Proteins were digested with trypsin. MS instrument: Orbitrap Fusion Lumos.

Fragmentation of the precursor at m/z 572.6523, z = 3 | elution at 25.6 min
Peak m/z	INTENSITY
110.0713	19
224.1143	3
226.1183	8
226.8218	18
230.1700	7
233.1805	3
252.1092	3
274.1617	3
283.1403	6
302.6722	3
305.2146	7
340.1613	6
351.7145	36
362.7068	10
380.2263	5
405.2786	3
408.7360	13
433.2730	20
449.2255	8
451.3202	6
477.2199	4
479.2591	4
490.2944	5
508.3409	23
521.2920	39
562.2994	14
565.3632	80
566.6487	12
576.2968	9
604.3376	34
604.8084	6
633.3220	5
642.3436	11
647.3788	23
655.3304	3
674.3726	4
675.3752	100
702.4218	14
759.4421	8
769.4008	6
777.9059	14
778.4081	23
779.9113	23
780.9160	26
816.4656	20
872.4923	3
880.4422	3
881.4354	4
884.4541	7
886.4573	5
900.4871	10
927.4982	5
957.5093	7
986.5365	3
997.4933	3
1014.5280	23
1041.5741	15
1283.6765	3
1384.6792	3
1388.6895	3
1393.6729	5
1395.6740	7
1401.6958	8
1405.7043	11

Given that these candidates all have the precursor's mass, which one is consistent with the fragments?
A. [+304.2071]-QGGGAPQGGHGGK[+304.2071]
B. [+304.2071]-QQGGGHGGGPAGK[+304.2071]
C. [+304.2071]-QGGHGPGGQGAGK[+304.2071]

Best fit: A
Matching the b and y ions to the spectrum gives 23 for A, 10 for B and 8 for C.

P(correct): 0.99
Fragment assignments: 675.3752 [b5], 565.3632 [y3], 521.2920 [y8^2+], 351.7145 [y4^2+], 604.3376 [b4], 508.3409 [y2], 647.3788 [a5], 1014.5280 [b9], 816.4656 [y6], 433.2730 [b1], 110.0713 [immonium H], 1041.5741 [y8], 702.4218 [y4], 408.7360 [y6^2+], 566.6487 [parent-18^3+], 642.3436 [y12^2+], 900.4871 [b7], 576.2968 [b10^2+], 759.4421 [y5], 226.1183 [int. PQ], 957.5093 [b8], 305.2146 [whole tag], 604.8084 [b11^2+], 451.3202 [y1], 340.1613 [int. PQGG], 283.1403 [int. PQG], 490.2944 [b2], 927.4982 [y7-17], 633.3220 [b12^2+], 380.2263 [y5^2+], 477.2199 [int. PQGGH], 252.1092 [int. GGH], 405.2786 [a1], 997.4933 [b9-17], 986.5365 [a9], 1283.6765 [y12], 872.4923 [a7]